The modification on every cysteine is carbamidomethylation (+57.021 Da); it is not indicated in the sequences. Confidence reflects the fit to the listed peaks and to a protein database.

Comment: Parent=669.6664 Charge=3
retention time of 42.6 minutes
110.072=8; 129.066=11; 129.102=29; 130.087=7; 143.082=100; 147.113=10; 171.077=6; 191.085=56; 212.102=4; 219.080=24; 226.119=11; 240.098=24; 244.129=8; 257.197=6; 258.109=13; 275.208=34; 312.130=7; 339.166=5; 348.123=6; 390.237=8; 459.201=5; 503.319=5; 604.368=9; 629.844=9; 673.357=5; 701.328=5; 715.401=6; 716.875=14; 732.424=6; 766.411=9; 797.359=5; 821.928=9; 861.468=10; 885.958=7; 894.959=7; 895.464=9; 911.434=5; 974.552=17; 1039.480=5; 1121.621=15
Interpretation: SMEQVSSHFLEQTLDKK
Chance of being right: 99%
Modified residues: none | Share of listed intensity explained: 71% | Bond coverage: 15 of 16 | From protein: Integrator complex subunit 4 (INTS4, Q96HW7) | Location: 308-324 | Organism: Homo sapiens | Order not shown by the fragments: S1-M2
Annotation: {"Imm-H": 110.07, "y1-H2O": 129.10, "y1-NH3": 130.09, "y1": 147.11, "a2": 191.09, "b2": 219.08, "int. EQ-H2O": 240.10, "int. DK": 244.13, "y2-H2O": 257.20, "int. EQ": 258.11, "y2": 275.21, "int. SSH": 312.13, "b3": 348.12, "y3": 390.24, "int. SSHF": 459.20, "y4": 503.32, "y5": 604.37, "y10++": 629.84, "y11++": 673.36, "y6-NH3": 715.40, "y12++": 716.88, "y6": 732.42, "y13++": 766.41, "y14-NH3++": 821.93, "y7": 861.47, "y15-H2O++": 885.96, "y15++": 894.96, "y15++ M+1": 895.46, "y8": 974.55, "y9": 1121.62}

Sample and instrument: The sample comes from Homo sapiens. Fragmentation method: HCD.